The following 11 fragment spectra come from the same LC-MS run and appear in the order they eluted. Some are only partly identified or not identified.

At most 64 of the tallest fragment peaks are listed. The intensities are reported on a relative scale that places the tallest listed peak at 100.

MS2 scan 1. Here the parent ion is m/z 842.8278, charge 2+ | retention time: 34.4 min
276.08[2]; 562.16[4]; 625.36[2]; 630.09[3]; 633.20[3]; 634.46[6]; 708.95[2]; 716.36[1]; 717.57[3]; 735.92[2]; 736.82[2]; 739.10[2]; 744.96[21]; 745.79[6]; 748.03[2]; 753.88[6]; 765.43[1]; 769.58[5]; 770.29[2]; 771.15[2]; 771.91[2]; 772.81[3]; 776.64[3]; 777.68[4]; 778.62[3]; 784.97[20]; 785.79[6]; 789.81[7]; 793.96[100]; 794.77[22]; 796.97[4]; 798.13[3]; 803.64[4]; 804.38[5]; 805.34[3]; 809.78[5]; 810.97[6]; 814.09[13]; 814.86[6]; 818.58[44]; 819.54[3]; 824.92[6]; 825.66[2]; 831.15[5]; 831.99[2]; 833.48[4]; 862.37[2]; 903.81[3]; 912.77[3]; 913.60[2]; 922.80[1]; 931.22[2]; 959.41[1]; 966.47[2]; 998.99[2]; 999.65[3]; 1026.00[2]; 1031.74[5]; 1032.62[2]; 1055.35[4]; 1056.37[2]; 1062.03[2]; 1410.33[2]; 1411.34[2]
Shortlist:
  S[+79.9663]YSPDGKES[+79.9663]PSDKK 0.30
  SYS[+79.9663]PDGKES[+79.9663]PSDKK 0.30
  SYS[+79.9663]PDGKESPS[+79.9663]DKK 0.15
  S[+79.9663]YSPDGKESPS[+79.9663]DKK 0.15
The doubt is over which residue is modified.
Fragment annotation (first sequence):
793.96	parent-H3PO4^2+
634.46	y_11^2+
1055.35	y_9
717.57	b_7-H3PO4
630.09	b_5
1056.37	y_9 isotope

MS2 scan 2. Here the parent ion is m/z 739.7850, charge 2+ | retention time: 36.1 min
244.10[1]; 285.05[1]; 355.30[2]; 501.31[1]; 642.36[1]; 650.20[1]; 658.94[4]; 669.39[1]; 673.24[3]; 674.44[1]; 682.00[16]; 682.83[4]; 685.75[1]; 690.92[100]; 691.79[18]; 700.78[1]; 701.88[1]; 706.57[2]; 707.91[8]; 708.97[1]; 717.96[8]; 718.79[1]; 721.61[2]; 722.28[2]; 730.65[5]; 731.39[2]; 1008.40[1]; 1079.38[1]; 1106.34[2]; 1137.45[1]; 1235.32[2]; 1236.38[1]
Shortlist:
  M[+15.9949]HDSHLS[+79.9663]SDEPK 0.35
  M[+15.9949]HDS[+79.9663]HLSSDEPK 0.30
  M[+15.9949]HDSHLSS[+79.9663]DEPK 0.25
The doubt is over which residue is modified.
Fragment annotation (first sequence):
690.92	parent-H3PO4^2+
730.65	parent-H2O^2+
1235.32	b_10
1106.34	b_9
1236.38	b_10 isotope
1137.45	b_10-H3PO4
1008.40	b_9-H3PO4

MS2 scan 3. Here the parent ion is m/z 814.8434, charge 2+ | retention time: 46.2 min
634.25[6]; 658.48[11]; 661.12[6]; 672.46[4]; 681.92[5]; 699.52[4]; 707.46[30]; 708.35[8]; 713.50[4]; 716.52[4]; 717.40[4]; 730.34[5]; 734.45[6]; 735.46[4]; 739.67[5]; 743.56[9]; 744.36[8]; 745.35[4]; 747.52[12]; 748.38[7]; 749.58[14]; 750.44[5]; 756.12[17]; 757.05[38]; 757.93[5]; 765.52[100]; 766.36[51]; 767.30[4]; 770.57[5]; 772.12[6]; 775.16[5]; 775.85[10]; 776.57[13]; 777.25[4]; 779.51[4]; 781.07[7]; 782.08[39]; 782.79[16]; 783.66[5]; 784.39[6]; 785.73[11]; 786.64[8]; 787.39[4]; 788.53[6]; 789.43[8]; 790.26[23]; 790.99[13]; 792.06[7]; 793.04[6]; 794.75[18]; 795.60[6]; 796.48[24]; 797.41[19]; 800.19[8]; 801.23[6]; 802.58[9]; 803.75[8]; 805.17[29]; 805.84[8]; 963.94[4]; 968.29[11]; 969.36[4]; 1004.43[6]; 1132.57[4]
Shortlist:
  S[+79.9663]VTEQGAELSNEER 0.75
  SVT[+79.9663]EQGAELSNEER 0.10
The doubt is over which residue is modified.
Fragment annotation (first sequence):
765.52	parent-H3PO4^2+
747.52	y_6
805.84	parent-H2O^2+
748.38	y_6 isotope
784.39	b_8-H3PO4
634.25	y_5
1004.43	y_9
730.34	y_6-NH3
1132.57	y_10

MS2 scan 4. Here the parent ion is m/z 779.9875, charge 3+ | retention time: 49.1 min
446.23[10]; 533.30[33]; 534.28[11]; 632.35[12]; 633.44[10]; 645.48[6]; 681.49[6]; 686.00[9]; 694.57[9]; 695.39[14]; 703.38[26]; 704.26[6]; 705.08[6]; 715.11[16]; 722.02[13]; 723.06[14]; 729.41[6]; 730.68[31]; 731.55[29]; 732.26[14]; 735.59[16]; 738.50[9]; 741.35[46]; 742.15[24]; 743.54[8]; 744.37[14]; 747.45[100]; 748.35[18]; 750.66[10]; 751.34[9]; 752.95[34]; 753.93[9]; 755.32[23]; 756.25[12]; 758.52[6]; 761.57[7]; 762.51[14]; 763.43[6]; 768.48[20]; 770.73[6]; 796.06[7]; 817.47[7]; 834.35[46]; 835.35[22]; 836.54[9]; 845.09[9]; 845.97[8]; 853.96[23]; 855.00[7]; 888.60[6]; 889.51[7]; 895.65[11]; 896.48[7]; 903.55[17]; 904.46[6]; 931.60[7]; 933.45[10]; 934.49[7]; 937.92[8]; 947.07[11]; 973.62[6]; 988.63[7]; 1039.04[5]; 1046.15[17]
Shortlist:
  SC[+57.0215]DNAS[+79.9663]AKSSDSDVSDVSAISR 0.55
  SC[+57.0215]DNASAKSS[+79.9663]DSDVSDVSAISR 0.15
  SC[+57.0215]DNASAKS[+79.9663]SDSDVSDVSAISR 0.10
  SC[+57.0215]DNASAKSSDS[+79.9663]DVSDVSAISR 0.10
The doubt is over which residue is modified.
Fragment annotation (first sequence):
834.35	y_8
752.95	b_14^2+
533.30	y_5
703.38	b_13^2+
853.96	b_16^2+
835.35	y_8 isotope
903.55	b_17^2+
1046.15	y_20^2+
715.11	b_6
632.35	y_6
947.07	b_18^2+
534.28	y_5 isotope
933.45	y_9
446.23	y_4
988.63	y_19^2+
817.47	y_8-NH3
934.49	y_9 isotope
931.60	y_18^2+
729.41	y_7-H2O
1039.04	b_20^2+

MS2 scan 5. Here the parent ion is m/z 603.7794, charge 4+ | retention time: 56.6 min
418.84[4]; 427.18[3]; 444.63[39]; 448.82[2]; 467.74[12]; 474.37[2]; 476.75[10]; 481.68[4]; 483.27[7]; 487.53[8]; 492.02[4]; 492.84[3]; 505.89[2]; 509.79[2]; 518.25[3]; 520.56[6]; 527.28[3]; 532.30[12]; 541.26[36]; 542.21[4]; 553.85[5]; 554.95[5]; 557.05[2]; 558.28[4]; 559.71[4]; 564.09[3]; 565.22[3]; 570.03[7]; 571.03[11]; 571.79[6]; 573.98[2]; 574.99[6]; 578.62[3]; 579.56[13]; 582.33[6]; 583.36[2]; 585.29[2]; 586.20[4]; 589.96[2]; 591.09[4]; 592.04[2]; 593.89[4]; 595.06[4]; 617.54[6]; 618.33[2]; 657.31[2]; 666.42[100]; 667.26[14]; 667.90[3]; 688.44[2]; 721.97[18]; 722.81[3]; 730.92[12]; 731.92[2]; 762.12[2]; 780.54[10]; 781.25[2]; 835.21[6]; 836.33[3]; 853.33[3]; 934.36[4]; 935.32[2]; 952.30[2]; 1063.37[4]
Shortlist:
  ESS[+79.9663]REALVEPASES[+79.9663]PRPALAR 0.45
  ES[+79.9663]SREALVEPASES[+79.9663]PRPALAR 0.45
The doubt is over which residue is modified.
Fragment annotation (first sequence):
666.42	y_12^2+
444.63	y_12^3+
541.26	b_9^2+ or b_10-H3PO4^2+
721.97	y_13-H2O^2+
579.56	parent-H3PO4^4+
730.92	y_13^2+
532.30	b_9-H2O^2+
467.74	b_8-H2O^2+
476.75	b_8^2+
780.54	y_7 or y_14^2+
527.28	y_5
853.33	b_7
952.30	b_8

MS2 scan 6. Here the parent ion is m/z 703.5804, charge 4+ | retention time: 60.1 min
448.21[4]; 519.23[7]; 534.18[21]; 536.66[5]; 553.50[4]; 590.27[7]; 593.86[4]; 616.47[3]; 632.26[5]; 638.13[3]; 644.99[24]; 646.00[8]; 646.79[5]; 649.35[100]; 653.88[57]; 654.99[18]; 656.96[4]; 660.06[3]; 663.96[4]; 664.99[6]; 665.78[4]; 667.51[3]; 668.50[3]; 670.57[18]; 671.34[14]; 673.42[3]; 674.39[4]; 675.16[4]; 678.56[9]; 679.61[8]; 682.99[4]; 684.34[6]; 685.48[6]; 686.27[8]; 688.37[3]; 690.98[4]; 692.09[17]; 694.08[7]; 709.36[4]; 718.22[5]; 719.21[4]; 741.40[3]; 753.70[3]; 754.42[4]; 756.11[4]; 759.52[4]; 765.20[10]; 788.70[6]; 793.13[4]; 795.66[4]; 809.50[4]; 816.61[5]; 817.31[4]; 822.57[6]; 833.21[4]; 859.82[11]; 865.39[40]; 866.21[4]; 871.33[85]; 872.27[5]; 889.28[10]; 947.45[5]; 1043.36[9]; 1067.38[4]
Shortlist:
  TVPAT[+79.9663]PPRTGS[+79.9663]PLTVATGNDQAATEAK 0.25
  T[+79.9663]VPATPPRTGS[+79.9663]PLTVATGNDQAATEAK 0.20
  T[+79.9663]VPAT[+79.9663]PPRTGSPLTVATGNDQAATEAK 0.10
  TVPATPPRTGS[+79.9663]PLT[+79.9663]VATGNDQAATEAK 0.10
The doubt is over which residue is modified.
Fragment annotation (first sequence):
871.33	y_25^3+
590.27	y_6
519.23	y_5
448.21	y_4

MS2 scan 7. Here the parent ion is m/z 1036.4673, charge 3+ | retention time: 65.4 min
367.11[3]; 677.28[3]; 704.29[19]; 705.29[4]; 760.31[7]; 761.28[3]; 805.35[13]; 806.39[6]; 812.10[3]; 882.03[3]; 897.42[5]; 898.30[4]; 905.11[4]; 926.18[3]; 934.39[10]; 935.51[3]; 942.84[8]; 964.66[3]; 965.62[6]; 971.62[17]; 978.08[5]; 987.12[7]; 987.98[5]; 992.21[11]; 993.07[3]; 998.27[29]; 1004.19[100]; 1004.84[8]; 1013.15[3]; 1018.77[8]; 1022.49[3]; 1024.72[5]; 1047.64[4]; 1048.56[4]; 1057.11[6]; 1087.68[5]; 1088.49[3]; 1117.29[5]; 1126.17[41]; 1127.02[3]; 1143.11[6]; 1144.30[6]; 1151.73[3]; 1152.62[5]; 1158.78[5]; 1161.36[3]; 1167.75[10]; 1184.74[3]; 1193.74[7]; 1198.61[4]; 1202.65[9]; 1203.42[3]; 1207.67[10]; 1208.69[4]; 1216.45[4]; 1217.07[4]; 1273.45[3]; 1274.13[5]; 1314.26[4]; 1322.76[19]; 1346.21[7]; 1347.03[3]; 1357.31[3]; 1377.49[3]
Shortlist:
  DTSLPKGDT[+79.9663]PPPETITDTNLETPSDTER 0.50
  DTSLPKGDTPPPET[+79.9663]ITDTNLETPSDTER 0.10
  DTS[+79.9663]LPKGDTPPPETITDTNLETPSDTER 0.10
  DTSLPKGDTPPPETIT[+79.9663]DTNLETPSDTER 0.10
The doubt is over which residue is modified.
Fragment annotation (first sequence):
1004.19	parent-H3PO4^3+
998.27	y_27^3+
704.29	y_6
805.35	y_7
992.21	y_27-H2O^3+
934.39	y_8
1202.65	b_22^2+
1346.21	y_24^2+
1057.11	y_19^2+
806.39	y_7 isotope
897.42	b_9-H3PO4
1087.68	b_20^2+
705.29	y_6 isotope
898.30	b_9-H3PO4 isotope
935.51	y_8 isotope
1184.74	y_22-H3PO4^2+
1377.49	y_12

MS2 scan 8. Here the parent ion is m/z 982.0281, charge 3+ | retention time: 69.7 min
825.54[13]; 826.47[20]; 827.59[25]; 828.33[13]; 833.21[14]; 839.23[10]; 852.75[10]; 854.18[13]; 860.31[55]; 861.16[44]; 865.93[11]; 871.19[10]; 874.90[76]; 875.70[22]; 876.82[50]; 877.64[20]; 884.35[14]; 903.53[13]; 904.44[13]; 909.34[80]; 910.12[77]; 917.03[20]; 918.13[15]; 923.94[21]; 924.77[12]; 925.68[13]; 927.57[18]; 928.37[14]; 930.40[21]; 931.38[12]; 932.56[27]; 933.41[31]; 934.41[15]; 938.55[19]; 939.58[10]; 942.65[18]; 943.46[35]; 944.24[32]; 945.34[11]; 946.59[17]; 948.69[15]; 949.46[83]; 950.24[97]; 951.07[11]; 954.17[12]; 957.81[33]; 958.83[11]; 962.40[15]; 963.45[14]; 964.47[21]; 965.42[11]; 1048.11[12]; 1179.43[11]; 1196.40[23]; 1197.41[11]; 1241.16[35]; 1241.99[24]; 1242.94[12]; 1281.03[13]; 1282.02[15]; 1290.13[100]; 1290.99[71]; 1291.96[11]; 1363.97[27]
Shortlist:
  SMFPSC[+57.0215]EGTAQPLDNS[+79.9663]MGDS[+79.9663]DC[+57.0215]LHK 0.85
Calculated monoisotopic mass: 2943.0622 Da; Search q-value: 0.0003; Stretches of unproven order: S1-F3, P4-Q11, L13-G18, D19-K25
Fragment annotation:
1290.13	y_22^2+
949.46	parent-H3PO4^3+
874.90	y_14^2+
1241.16	y_22-H3PO4^2+ or y_21^2+
1196.40	b_11
826.47	y_13^2+
954.17	y_7
1197.41	b_11 isotope
839.23	y_6 or b_7

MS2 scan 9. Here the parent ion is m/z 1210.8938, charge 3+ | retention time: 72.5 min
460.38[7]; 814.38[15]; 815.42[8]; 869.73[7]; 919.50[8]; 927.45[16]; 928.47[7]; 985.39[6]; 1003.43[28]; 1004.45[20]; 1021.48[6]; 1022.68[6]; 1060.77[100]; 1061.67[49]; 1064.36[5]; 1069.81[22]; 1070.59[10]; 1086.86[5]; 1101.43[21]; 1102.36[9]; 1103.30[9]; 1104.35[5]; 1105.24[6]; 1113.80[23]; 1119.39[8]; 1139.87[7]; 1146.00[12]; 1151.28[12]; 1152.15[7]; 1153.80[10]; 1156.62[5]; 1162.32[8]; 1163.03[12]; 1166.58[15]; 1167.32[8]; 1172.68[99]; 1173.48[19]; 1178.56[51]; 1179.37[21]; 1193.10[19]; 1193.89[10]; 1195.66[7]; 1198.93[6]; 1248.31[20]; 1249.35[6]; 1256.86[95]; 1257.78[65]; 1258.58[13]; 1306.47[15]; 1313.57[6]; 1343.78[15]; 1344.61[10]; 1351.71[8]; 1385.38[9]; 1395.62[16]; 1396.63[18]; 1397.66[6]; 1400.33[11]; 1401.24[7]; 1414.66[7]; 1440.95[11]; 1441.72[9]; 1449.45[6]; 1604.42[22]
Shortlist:
  EKS[+79.9663]PPDQSAVPNT[+79.9663]PPSTPVKLEEDLPQEPTSR 0.75
  EKS[+79.9663]PPDQSAVPNTPPST[+79.9663]PVKLEEDLPQEPTSR 0.05
The doubt is over which residue is modified.
Fragment annotation (first sequence):
1060.77	y_19^2+ or b_20-H3PO4^2+
1256.86	y_22^2+
1178.56	parent-H3PO4^3+
1069.81	y_29^3+
1101.43	b_10-H2O
1396.63	y_12-NH3
927.45	y_8
1395.62	y_12-H2O
814.38	y_7
1343.78	b_24-H2O^2+
1306.47	y_23^2+
1151.28	y_20^2+
1400.33	b_25-H2O^2+ or y_26-H3PO4^2+
1102.36	b_10-H2O isotope
1385.38	y_25^2+
815.42	y_7 isotope
1119.39	b_10
460.38	y_4
928.47	y_8 isotope
1313.57	b_12-NH3
1449.45	y_26^2+
1397.66	y_12-NH3 isotope
1021.48	b_10-H3PO4

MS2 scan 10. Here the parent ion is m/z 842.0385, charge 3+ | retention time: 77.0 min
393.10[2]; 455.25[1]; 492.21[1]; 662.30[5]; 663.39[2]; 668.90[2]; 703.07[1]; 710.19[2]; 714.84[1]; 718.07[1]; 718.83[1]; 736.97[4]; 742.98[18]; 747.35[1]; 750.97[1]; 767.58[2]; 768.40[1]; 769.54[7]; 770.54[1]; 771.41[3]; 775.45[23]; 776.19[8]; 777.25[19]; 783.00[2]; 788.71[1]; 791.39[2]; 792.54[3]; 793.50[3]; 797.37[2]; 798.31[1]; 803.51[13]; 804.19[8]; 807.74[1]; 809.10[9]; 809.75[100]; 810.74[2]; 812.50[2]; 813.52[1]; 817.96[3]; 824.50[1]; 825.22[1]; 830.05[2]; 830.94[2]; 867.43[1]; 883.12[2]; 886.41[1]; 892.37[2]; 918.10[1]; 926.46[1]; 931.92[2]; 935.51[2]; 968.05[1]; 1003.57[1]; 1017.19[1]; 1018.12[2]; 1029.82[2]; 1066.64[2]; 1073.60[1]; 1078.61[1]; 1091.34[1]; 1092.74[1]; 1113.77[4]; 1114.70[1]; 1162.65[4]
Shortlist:
  SLPELDRDKS[+79.9663]DS[+79.9663]ETEGLVFAR 0.75
  SLPELDRDKS[+79.9663]DSET[+79.9663]EGLVFAR 0.10
  SLPELDRDKSDS[+79.9663]ET[+79.9663]EGLVFAR 0.05
The doubt is over which residue is modified.
Fragment annotation (first sequence):
809.75	parent-H3PO4^3+
775.45	y_19^3+
742.98	y_18^3+ or y_19-H3PO4^3+
662.30	y_6
1162.65	y_19^2+
1066.64	b_18^2+
668.90	b_11^2+
892.37	y_8
663.39	y_6 isotope

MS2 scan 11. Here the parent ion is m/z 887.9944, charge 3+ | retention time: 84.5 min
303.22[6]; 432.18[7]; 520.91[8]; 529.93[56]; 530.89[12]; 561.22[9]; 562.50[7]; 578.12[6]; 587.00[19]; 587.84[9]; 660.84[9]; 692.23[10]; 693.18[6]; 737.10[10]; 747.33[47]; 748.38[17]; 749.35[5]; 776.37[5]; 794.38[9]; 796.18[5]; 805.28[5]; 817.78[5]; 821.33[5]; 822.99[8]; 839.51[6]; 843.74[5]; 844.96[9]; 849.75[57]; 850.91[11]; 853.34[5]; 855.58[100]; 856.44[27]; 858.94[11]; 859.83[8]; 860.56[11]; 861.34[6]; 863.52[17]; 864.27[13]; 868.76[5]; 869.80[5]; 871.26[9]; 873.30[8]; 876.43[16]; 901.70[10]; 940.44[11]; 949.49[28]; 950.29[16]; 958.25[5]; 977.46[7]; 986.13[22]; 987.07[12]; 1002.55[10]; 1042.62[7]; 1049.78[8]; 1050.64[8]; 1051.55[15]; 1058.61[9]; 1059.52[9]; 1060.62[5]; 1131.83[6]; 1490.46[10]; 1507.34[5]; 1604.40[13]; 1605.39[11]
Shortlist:
  GDEDFQS[+79.9663]DS[+79.9663]DSFNPTLWEEQR 0.55
  GDEDFQS[+79.9663]DSDS[+79.9663]FNPTLWEEQR 0.35
  GDEDFQSDS[+79.9663]DS[+79.9663]FNPTLWEEQR 0.05
The doubt is over which residue is modified.
Fragment annotation (first sequence):
855.58	parent-H3PO4^3+
529.93	y_8^2+
747.33	y_5
949.49	b_16-H2O^2+
986.13	y_15^2+
587.00	y_9^2+
748.38	y_5 isotope
876.43	b_8-H3PO4
1051.55	b_17^2+
1604.40	b_13
860.56	y_6
1605.39	b_13 isotope
901.70	b_15^2+
1002.55	b_17-H3PO4^2+
1490.46	b_12
692.23	b_6
561.22	y_4
1058.61	y_8
844.96	y_13^2+
1049.78	y_16^2+
432.18	y_3
303.22	y_2
958.25	b_16^2+
796.18	y_13-H3PO4^2+

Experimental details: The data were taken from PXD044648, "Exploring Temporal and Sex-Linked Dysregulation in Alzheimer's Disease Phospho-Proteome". The sample comes from Mus musculus. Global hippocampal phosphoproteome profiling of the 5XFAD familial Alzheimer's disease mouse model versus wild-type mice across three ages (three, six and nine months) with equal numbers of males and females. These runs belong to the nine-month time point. Hippocampus lysed in 2% SDS with protease/phosphatase inhibitors, FASP digestion with LysC/trypsin, C18 desalting, TiO2 phosphopeptide enrichment; 300 ng injected, randomized; NanoAcquity UPLC with Orbitrap Elite LC-MS/MS. The peptides come from proteins digested with trypsin. MS instrument: LTQ Orbitrap Elite | fragmentation: CID. Expect fragment mass errors of up to 0.5 m/z.